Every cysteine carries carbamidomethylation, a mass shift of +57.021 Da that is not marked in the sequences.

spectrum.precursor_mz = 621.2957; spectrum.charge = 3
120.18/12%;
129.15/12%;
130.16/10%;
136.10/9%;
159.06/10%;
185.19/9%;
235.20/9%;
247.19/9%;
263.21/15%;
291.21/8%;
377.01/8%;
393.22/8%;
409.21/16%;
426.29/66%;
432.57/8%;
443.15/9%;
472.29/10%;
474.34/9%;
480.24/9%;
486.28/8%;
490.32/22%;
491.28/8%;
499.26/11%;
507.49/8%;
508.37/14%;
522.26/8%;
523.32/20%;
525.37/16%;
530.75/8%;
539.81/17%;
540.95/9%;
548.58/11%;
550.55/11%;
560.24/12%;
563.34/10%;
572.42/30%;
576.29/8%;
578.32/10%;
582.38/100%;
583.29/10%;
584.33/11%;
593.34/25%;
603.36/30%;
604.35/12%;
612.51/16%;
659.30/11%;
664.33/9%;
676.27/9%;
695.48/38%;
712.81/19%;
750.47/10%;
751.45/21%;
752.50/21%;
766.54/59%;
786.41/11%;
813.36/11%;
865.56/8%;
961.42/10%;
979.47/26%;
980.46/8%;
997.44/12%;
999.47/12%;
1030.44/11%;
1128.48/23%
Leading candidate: QPS[Phospho]DSVSDTVALGVPGPR (65%); or QPSDS[Phospho]VSDTVALGVPGPR (30%)
The fragments leave the site open.
Source protein: Phosphofurin acidic cluster sorting protein 2 (PACS2, Q86VP3)
Neutral mass: 1860.865 Da
Fragment ions for the leading candidate: 426.29 y4; 525.37 y5; 263.21 y5^2; 582.38 y6; 695.48 y7; 766.54 y8; 865.56 y9; 393.22 b3; 997.44 b9; 499.26 b9^2; 584.33 b11^2; 508.37 y5-17; 676.27 b6-18; 539.81 b10-18^2; 480.24 a4; 583.29 y6 isotope

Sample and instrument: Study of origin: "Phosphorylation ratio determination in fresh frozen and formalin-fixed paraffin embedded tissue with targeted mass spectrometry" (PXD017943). The sample comes from Homo sapiens. Experimental condition: material: fresh frozen brain tissue; clinical group: glioblastoma multiforme. Instrument: Orbitrap Fusion Lumos. MS2 resolution: low (0.5 m/z tolerance).